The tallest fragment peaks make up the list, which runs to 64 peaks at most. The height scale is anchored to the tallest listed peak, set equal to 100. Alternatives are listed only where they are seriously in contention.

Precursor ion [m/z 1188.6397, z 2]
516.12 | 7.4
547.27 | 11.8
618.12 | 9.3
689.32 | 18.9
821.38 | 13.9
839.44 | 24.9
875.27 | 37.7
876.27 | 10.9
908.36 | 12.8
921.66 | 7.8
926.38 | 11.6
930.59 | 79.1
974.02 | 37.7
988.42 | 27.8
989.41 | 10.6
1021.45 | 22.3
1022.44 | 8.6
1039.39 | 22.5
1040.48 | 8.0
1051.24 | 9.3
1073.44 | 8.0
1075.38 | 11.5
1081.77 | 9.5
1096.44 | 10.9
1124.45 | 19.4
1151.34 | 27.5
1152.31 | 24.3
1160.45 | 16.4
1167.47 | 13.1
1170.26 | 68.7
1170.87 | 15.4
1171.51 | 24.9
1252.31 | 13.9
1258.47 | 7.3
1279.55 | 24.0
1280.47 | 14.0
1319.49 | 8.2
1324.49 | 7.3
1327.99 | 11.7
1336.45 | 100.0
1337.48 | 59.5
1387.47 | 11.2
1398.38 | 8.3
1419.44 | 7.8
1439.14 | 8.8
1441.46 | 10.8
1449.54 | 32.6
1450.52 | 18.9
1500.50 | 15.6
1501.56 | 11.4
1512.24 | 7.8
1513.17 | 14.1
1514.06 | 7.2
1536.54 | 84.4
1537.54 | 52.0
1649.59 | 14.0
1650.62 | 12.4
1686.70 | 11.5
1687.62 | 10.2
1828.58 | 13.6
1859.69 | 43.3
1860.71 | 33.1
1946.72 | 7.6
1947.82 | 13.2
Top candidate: SDLLSPLLSLGQYLWAASLAEK isolated at M+1
How sure: highly likely
Mods: none; Explained intensity: 76%; Cleavages seen: 13 of 21; From protein: Nuclear pore complex protein Nup133 (NUP133, Q8WUM0); Protein positions: 844-865; Taxon: Homo sapiens; Residues whose order the peaks leave open: S1-L4, P6-L7, S18-K22
Assignments: y(12) at 1336.45, y(14) at 1536.54, y(17)(2+) at 930.59, y(12) 13C at 1337.48, y(14) 13C at 1537.54, y(17) at 1859.69, y(8) at 875.27, y(18)(2+) at 974.02, y(17) 13C at 1860.71, y(13) at 1449.54, y(9) at 988.42, y(10) at 1151.34, b(8) at 839.44, y(10) 13C at 1152.31, y(11) at 1279.55, b(10) at 1039.39, b(10)-H2O at 1021.45, y(7) at 689.32, y(13) 13C at 1450.52, b(14) at 1500.50, y(11) 13C at 1280.47, y(15) at 1649.59, b(8)-H2O at 821.38, b(17) at 1828.58, b(9)-H2O at 908.36, y(15) 13C at 1650.62, y(5) at 547.27, b(9) at 926.38, b(15) at 1686.70, b(14) 13C at 1501.56, b(13) at 1387.47, b(11) at 1096.44, y(8) 13C at 876.27, y(9) 13C at 989.41, b(15) 13C at 1687.62, y(6) at 618.12, b(10)-H2O 13C at 1022.44, y(12)-NH3 at 1319.49, b(10) 13C at 1040.48, y(18) at 1946.72, b(5) at 516.12

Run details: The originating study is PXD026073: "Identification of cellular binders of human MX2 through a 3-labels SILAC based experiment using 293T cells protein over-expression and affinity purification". Taxonomy: Homo sapiens. The study searches for cellular proteins that bind the interferon-induced antiviral protein MX2 in human 293T cells. Tagged MX2, MX1, the MX2 R11-13A mutant, GFP or GFP fused to the MX2 amino-terminal domain, or empty vector were over-expressed in cells labelled by 3-plex SILAC, affinity purified, pooled and compared by binding protein ratios. Conditions of this sample: strain: 293T; material: cell lysate; extract: streptavidin affinity purification. Enzyme: trypsin. Spectrometer: LTQ Orbitrap Velos. Fragment m/z values are accurate only to about 0.5.